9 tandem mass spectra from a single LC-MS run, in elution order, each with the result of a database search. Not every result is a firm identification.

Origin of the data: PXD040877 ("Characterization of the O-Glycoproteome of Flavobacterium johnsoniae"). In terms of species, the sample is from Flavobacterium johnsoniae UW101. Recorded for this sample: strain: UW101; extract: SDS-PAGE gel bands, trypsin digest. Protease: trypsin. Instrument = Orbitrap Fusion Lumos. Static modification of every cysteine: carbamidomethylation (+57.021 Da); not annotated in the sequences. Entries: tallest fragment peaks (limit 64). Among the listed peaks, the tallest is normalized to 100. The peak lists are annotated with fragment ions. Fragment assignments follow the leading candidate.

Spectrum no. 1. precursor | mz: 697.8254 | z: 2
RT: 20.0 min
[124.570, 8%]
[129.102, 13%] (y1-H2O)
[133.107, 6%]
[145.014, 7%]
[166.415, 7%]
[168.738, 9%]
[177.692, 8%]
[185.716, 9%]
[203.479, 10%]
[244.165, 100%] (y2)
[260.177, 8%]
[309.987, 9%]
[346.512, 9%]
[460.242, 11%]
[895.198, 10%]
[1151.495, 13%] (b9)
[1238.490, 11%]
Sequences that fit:
1. ESCMTERRTPK	45%
2. anything else	55%

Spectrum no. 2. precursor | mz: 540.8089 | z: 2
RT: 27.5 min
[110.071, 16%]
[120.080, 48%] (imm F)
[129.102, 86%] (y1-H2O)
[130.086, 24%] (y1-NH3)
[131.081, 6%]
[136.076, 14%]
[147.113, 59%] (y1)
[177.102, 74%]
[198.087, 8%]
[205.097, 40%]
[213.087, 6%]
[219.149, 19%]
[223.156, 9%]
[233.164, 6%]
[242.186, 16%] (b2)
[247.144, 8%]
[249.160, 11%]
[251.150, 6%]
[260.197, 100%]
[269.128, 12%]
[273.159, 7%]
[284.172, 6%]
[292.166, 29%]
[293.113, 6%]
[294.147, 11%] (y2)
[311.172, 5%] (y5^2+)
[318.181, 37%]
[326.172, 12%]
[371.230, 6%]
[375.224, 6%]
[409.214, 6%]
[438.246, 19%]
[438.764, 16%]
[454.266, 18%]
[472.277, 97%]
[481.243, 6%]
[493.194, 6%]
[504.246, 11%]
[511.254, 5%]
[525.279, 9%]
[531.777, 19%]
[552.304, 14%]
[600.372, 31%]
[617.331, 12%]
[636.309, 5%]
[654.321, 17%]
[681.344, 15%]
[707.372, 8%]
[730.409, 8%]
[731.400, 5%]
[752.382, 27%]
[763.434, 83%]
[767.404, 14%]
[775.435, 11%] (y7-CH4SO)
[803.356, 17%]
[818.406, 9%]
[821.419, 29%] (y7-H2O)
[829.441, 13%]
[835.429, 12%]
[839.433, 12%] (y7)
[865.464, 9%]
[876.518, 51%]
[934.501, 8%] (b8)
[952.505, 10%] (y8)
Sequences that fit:
1. KIAFLVDM[Oxidation]K	45%
2. anything else	55%

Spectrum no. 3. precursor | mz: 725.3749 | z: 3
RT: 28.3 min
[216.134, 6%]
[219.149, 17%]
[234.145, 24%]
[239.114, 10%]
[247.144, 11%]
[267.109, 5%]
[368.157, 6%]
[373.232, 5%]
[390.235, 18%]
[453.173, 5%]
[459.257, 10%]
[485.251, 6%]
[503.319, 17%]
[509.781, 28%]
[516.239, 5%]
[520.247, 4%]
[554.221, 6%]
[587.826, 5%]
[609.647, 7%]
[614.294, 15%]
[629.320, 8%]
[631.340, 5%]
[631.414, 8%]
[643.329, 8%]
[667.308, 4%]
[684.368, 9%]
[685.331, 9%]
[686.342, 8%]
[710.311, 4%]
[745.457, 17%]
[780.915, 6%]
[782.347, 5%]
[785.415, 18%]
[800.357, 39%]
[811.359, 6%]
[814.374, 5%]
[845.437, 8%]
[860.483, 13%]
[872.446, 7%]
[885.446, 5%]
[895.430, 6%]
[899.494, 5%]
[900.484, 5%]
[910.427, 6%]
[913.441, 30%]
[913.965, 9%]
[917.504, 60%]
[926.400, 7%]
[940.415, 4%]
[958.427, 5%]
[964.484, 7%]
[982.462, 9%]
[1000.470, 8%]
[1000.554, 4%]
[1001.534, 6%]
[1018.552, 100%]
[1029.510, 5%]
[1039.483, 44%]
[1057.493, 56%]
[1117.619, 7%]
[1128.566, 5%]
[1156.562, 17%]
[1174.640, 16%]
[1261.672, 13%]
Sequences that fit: none found

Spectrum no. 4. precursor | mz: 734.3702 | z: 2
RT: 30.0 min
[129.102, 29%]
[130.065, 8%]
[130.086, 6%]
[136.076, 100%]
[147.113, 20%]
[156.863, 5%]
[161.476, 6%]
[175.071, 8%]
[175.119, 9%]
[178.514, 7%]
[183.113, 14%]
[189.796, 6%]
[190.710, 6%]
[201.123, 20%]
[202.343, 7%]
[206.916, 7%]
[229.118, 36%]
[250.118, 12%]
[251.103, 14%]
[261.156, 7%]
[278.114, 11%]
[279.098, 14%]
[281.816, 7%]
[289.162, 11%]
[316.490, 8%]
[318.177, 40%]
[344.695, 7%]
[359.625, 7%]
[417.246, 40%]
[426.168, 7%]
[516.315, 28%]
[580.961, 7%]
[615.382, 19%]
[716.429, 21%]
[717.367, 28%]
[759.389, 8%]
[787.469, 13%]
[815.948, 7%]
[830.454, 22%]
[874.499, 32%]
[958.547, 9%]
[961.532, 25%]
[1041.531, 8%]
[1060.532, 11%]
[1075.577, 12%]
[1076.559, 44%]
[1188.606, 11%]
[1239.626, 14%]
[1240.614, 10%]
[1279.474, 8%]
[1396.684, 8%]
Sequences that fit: unknown

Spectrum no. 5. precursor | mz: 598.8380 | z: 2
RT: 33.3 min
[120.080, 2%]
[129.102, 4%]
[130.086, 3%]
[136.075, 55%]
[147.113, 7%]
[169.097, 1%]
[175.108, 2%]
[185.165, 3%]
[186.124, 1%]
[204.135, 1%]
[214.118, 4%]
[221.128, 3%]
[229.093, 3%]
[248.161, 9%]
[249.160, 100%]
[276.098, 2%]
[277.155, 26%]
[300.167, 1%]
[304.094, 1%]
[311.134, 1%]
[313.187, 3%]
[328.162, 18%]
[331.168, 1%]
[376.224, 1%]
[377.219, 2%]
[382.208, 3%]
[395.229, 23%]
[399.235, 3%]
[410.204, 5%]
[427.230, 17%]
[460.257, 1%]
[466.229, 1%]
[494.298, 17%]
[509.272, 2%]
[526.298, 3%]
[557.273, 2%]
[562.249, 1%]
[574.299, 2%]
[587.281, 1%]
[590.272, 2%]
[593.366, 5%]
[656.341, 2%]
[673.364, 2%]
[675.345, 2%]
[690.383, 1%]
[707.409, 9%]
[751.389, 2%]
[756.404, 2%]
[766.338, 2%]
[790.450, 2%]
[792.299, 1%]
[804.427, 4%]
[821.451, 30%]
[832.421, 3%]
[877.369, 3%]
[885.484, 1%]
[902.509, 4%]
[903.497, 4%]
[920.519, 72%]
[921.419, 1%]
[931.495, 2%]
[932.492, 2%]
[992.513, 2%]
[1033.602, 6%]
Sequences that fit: not identified

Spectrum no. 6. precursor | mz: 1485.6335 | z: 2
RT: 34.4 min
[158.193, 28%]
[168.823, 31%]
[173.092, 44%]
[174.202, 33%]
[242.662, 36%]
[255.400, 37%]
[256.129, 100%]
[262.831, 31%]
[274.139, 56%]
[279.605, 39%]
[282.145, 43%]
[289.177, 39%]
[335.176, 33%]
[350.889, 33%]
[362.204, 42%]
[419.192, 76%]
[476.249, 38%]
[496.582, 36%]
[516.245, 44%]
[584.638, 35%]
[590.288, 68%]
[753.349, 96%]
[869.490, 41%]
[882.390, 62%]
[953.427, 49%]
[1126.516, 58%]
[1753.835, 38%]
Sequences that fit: none found

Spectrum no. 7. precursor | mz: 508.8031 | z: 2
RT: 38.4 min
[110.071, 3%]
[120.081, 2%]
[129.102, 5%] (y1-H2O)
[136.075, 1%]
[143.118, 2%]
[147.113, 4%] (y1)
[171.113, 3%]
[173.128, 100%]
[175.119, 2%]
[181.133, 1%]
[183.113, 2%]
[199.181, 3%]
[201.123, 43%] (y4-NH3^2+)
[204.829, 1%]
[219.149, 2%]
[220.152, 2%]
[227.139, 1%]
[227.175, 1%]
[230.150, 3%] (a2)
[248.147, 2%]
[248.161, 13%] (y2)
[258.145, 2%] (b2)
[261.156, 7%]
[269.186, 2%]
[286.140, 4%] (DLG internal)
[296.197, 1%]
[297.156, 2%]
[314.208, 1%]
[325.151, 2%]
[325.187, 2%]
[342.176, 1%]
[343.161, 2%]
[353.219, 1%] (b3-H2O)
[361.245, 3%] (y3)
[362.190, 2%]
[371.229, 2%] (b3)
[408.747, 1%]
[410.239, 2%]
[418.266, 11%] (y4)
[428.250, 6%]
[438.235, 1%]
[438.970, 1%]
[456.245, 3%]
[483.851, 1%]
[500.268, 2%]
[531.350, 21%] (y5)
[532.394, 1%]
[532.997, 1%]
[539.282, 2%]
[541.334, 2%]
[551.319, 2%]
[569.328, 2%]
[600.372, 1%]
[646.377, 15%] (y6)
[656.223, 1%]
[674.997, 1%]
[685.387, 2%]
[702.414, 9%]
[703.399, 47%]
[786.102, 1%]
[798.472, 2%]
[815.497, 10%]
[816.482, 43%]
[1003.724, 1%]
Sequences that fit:
1. KELDLGITK	70%
2. KEDLLGITK	5%
3. anything else	25%
These differ by one swap of neighbours.

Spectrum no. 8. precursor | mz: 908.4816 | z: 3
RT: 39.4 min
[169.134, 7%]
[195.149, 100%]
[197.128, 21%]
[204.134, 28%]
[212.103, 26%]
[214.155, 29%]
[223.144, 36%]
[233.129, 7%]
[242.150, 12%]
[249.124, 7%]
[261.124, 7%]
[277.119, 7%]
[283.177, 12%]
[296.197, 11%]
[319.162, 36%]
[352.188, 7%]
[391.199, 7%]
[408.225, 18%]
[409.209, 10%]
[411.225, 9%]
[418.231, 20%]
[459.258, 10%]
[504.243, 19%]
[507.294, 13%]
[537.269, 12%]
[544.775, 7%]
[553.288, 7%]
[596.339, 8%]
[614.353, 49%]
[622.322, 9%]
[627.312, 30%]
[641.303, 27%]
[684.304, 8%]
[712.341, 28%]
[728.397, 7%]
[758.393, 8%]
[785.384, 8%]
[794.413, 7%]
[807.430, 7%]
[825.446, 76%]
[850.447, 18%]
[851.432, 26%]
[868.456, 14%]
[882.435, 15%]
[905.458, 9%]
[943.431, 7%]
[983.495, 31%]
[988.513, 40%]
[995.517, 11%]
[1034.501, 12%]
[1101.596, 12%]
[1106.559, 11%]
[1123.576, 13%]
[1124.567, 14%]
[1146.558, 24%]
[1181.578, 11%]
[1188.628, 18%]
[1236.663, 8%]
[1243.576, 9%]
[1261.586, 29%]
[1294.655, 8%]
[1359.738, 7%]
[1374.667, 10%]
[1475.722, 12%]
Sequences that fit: no confident match

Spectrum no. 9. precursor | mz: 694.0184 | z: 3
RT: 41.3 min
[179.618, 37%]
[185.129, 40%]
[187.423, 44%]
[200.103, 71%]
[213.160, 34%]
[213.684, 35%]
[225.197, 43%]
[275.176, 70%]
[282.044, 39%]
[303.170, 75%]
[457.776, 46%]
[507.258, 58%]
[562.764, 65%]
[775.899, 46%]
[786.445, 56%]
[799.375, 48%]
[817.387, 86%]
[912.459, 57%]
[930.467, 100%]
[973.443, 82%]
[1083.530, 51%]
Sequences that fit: not identified